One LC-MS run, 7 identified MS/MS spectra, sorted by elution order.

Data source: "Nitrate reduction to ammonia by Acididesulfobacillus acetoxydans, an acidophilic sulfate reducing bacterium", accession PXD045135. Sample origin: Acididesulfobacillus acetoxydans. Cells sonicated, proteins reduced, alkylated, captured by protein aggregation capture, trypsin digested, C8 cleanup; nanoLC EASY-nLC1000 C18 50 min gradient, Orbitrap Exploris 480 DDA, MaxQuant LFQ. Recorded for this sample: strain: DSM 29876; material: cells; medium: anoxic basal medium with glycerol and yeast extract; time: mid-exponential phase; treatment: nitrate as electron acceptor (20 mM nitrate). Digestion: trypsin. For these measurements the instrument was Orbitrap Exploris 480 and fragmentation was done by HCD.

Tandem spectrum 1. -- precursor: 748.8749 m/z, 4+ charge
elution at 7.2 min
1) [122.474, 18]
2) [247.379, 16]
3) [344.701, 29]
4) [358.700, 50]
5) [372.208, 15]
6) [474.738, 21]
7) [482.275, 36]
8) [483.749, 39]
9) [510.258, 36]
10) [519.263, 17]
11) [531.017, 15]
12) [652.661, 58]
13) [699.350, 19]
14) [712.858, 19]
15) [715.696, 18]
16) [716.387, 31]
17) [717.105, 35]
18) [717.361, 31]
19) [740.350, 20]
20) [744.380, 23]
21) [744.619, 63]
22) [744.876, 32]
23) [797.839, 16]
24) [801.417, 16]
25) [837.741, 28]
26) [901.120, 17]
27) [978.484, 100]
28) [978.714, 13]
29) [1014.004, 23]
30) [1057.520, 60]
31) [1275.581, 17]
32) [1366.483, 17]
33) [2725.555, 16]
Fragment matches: 744.380 is y13++, 801.417 is y14++ +N, 978.484 is y17++ +PQE, 652.661 is y17+++, 1014.004 is y18++ +A, 1057.520 is y19++ +S, 837.741 is y22+++ +PHY, 482.275 is b4+, 716.387 is b6+ +PH, 358.700 is b6++, 483.749 is b8++ +YS, 519.263 is b9++ +A, 699.350 is b6-NH3+, 474.738 is b8-H2O++, 510.258 is b9-H2O++, 744.619 is prec-NH3++++, 744.876 is prec-NH3++++ isotope
First choice: VRPEPHYSAPQENKQSSRPGRDAEEK, highly likely, 90%
Bonds covered: 7 of 25; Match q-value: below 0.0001; Observed mass: 2991.470 Da

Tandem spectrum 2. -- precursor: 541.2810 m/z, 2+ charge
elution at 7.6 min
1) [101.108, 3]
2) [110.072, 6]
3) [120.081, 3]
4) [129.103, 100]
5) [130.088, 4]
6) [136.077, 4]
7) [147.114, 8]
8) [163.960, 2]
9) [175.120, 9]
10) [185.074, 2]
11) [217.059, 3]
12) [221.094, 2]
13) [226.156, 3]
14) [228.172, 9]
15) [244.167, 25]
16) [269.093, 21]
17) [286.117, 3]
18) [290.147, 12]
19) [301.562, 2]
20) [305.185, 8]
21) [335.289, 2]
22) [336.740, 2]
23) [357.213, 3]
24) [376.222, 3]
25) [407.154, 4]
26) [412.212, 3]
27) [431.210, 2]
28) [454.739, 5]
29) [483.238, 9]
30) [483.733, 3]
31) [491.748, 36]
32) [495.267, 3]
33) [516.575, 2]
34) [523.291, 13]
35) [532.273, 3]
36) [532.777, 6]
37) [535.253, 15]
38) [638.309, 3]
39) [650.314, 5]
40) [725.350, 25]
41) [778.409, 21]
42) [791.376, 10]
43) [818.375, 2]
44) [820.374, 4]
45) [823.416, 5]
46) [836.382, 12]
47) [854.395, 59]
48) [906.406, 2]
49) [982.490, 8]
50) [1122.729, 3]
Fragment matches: 147.114 is y1+ +K, 305.185 is y3+ +GT, 376.222 is y4+ +A, 523.291 is y5+ +F, 725.350 is y7+ +SD, 854.395 is y8+ +E, 982.490 is y9+ +K, 491.748 is y9++, 228.172 is b2+ +VK, 357.213 is b3+ +E, 129.103 is y1-H2O+, 130.088 is y1-NH3+, 836.382 is y8-H2O+, 483.238 is y9-NH3++, 532.273 is prec-H2O++, 101.108 is imm K, 120.081 is imm F
First choice: VKESDFAGTK, almost certain, 99%
Bonds covered: 7 of 9; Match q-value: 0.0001; Observed mass: 1080.547 Da

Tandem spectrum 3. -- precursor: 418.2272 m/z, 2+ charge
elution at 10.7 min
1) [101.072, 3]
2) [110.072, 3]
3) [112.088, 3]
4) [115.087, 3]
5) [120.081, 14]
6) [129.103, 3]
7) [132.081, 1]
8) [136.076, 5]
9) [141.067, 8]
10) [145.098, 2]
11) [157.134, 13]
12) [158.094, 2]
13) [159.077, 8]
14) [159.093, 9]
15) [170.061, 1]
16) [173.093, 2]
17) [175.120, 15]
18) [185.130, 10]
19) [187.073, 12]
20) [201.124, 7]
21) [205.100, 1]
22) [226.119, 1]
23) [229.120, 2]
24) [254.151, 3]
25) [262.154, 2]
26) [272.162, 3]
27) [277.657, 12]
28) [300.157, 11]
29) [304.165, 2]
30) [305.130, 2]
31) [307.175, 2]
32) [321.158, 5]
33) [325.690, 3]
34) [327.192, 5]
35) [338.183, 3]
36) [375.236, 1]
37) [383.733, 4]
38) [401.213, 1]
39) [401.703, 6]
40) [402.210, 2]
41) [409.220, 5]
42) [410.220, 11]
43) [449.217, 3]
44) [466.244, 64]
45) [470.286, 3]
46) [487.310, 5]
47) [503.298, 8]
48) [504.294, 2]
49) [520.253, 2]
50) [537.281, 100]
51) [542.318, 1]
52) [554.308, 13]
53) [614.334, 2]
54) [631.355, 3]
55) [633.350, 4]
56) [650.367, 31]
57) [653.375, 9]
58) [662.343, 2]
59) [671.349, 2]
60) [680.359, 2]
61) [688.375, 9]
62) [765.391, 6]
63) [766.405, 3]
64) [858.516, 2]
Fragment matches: 175.120 is y1+ +R, 262.154 is y2+ +S, 375.236 is y3+ +L, 503.298 is y5+ +GA, 631.355 is y6+ +Q, 688.375 is y7+ +G, 205.100 is b2+ +FG, 158.094 is y1-NH3+, 614.334 is y6-NH3+, 307.175 is y6-H2O++, 671.349 is y7-NH3+, 409.220 is prec-H2O++, 101.072 is imm Q, 112.088 is imm R-NH3, 120.081 is imm F
First choice: FGQGALSR, highly likely, 90%
Bonds covered: 6 of 7; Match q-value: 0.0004; Observed mass: 834.440 Da

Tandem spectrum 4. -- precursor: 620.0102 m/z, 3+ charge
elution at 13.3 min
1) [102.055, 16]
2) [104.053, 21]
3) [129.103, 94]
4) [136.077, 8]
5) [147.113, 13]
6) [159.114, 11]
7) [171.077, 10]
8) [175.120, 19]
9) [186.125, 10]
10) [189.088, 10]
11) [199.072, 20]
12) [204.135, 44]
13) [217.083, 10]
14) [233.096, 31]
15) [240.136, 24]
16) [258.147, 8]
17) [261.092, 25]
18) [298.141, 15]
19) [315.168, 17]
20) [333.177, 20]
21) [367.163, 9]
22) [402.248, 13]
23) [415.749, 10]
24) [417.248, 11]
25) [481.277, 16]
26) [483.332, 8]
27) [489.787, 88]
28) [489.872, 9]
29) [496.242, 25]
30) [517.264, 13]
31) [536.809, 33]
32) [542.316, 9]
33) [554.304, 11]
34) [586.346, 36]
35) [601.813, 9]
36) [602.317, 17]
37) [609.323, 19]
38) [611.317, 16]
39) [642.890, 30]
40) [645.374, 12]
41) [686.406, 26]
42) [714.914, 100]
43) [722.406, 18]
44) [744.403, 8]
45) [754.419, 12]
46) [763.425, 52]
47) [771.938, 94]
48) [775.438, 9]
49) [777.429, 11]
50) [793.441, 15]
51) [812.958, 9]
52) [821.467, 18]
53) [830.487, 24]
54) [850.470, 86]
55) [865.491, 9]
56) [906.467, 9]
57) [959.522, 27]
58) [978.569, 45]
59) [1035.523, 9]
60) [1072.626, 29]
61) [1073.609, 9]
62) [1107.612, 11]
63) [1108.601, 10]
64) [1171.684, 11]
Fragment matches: 175.120 is y1+ +R, 402.248 is y3+ +QV, 645.374 is y5+ +KD, 830.487 is y7+ +GK, 415.749 is y7++, 959.522 is y8+ +E, 1072.626 is y9+ +L, 536.809 is y9++, 1171.684 is y10+ +V, 586.346 is y10++, 642.890 is y11++ +L, 686.406 is y12++ +S, 714.914 is y13++ +G, 771.938 is y14++ +N, 821.467 is y15++ +V, 217.083 is b2+ +ES, 763.425 is y14-NH3++, 812.958 is y15-NH3++, 199.072 is b2-H2O+, 298.141 is b3-H2O+, 102.055 is a1+, 189.088 is a2+, 186.125 is internal-GK, 240.136 is internal-GSL-H2O, 258.147 is internal-GSL, 315.168 is internal-EGK
First choice: ESVNGSLVLEGKKDQVR, almost certain, 99%
Bonds covered: 12 of 16; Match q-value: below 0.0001; Observed mass: 1857.009 Da
Likely interfering peptide: MEKGALLYEGK, charge 2, m/z 619.83; its peaks: 147.113 is y1+, 204.135 is y2+, 261.092 is b2+, 333.177 is y3+, 496.242 is y4+, 850.470 is y8+, 978.569 is y9+, 1035.523 is b9+, 1107.612 is y10+

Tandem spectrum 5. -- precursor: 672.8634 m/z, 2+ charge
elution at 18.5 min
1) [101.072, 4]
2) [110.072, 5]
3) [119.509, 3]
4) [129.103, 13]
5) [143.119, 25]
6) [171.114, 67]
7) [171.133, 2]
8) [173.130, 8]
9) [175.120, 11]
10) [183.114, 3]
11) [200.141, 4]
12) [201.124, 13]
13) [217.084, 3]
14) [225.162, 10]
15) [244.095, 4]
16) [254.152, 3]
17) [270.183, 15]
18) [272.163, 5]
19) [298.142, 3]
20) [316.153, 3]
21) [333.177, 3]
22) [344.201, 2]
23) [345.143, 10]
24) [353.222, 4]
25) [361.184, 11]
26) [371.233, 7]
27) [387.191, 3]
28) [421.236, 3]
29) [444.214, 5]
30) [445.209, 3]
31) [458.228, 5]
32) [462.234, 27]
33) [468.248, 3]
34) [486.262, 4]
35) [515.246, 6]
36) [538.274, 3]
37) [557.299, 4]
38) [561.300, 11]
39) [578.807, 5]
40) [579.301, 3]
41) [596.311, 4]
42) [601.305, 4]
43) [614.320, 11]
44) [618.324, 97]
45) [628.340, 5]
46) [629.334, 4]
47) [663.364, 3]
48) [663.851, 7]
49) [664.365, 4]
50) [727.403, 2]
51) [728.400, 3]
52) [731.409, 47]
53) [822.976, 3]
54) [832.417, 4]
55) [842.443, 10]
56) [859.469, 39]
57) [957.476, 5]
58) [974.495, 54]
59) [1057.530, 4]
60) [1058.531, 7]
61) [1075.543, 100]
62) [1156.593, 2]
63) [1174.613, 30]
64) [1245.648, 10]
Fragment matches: 175.120 is y1+ +R, 361.184 is y3+ +GE, 462.234 is y4+ +T, 561.300 is y5+ +V, 618.324 is y6+ +G, 731.409 is y7+ +L, 859.469 is y8+ +Q, 974.495 is y9+ +D, 1075.543 is y10+ +T, 538.274 is y10++, 1174.613 is y11+ +V, 1245.648 is y12+ +A, 171.114 is b2+ +VA, 270.183 is b3+ +V, 371.233 is b4+ +T, 486.262 is b5+ +D, 614.320 is b6+ +Q, 727.403 is b7+ +L, 445.209 is y4-NH3+, 842.443 is y8-NH3+, 421.236 is y8-H2O++, 957.476 is y9-NH3+, 1057.530 is y10-H2O+, 1156.593 is y11-H2O+, 578.807 is y11-H2O++, 579.301 is y11-NH3++, 353.222 is b4-H2O+, 468.248 is b5-H2O+, 596.311 is b6-H2O+, 143.119 is a2+, 173.130 is internal-VT-CO, 183.114 is internal-VT-H2O, 201.124 is internal-VT, 217.084 is internal-TD, 244.095 is internal-DQ, 254.152 is internal-AVT-H2O, 272.163 is internal-AVT, 298.142 is internal-VTD-H2O, 316.153 is internal-VTD, 345.143 is internal-TDQ, 387.191 is internal-AVTD, 444.214 is internal-VTDQ, 458.228 is internal-TDQL, 101.072 is imm Q
First choice: VAVTDQLGVTGER, almost certain, 99%
Bonds covered: 11 of 12; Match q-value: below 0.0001; Observed mass: 1343.712 Da

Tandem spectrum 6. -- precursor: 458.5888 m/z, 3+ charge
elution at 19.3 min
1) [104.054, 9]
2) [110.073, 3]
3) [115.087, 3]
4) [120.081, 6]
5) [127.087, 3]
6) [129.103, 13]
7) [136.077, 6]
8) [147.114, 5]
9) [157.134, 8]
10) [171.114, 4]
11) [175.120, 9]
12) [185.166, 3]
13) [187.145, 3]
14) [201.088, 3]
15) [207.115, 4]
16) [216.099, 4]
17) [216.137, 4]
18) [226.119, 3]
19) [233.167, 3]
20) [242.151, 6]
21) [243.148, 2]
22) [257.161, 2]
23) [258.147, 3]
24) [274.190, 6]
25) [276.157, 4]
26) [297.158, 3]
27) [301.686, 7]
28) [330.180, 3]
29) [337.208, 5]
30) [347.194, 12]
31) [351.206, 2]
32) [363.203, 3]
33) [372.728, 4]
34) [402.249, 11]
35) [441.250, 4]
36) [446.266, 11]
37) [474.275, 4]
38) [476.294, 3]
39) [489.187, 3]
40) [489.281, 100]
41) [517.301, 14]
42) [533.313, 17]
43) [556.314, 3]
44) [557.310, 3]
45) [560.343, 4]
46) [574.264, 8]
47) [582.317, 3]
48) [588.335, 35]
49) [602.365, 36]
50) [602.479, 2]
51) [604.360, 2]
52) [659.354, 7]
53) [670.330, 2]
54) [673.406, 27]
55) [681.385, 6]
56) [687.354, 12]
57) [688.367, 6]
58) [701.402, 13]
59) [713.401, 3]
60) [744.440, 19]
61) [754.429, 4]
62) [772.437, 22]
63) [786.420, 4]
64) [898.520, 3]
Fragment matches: 147.114 is y1+ +K, 276.157 is y2+ +E, 347.194 is y3+ +A, 446.266 is y4+ +V, 517.301 is y5+ +A, 588.335 is y6+ +A, 574.264 is b5+, 687.354 is b6+ +L, 786.420 is b7+ +V, 129.103 is y1-H2O+, 258.147 is y2-H2O+, 670.330 is b6-NH3+, 659.354 is a6+, 242.151 is internal-VAA, 104.054 is imm M
First choice: MNKAELVAAVAEK, almost certain, 99%
Bonds covered: 8 of 12; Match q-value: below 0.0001; Observed mass: 1372.745 Da
Likely interfering peptide: SKFIGPAAISQVR, charge 3, m/z 458.60; its peaks: 175.120 is y1+, 216.137 is b2+, 274.190 is y2+, 363.203 is b3+, 402.249 is y3+, 489.281 is y4+, 533.313 is b5+, 602.365 is y5+, 673.406 is y6+, 701.402 is b7+, 744.440 is y7+, 772.437 is b8+, 898.520 is y9+

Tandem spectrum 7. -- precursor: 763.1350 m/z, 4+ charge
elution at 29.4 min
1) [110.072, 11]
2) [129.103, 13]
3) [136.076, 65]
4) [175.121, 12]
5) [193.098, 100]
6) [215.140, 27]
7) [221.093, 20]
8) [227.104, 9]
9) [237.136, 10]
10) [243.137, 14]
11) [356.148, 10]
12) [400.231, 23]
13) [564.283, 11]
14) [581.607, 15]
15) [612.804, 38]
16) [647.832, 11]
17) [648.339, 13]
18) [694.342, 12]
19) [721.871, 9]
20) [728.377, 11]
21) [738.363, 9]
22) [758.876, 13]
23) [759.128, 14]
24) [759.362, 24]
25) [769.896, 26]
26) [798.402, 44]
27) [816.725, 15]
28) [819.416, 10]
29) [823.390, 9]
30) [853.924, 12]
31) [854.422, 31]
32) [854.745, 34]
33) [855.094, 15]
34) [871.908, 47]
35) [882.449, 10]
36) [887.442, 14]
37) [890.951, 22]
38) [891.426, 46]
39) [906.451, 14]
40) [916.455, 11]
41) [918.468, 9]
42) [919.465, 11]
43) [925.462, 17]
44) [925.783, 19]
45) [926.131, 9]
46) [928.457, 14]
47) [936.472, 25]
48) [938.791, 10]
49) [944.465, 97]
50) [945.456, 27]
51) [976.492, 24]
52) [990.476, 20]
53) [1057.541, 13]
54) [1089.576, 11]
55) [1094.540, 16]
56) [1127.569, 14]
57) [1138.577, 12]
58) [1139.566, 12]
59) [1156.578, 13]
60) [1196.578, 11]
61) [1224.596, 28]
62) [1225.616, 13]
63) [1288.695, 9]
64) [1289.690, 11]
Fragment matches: 175.121 is y1+ +R, 400.231 is y3+ +PQ, 728.377 is y6+ +DNV, 1094.540 is y10+, 647.832 is y12++ +SL, 769.896 is y14++ +PF, 798.402 is y15++ +G, 890.951 is y17++ +GQ, 738.363 is y21+++, 243.137 is b2+ +EL, 936.472 is b9+, 1156.578 is b11+ +YG, 1057.541 is b21++, 916.455 is b27+++, 853.924 is y16-NH3++, 882.449 is y17-NH3++, 819.416 is b8-H2O+, 918.468 is b9-H2O+, 1138.577 is b11-H2O+, 215.140 is a2+, 758.876 is prec-NH3++++, 110.072 is imm H, 136.076 is imm Y, 648.339 is y12++ isotope, 759.128 is prec-NH3++++ isotope
First choice: ELIDAGHTVYGLGQGPFSLGTHADNVPQR, almost certain, 99%
Bonds covered: 14 of 28; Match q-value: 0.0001; Observed mass: 3048.511 Da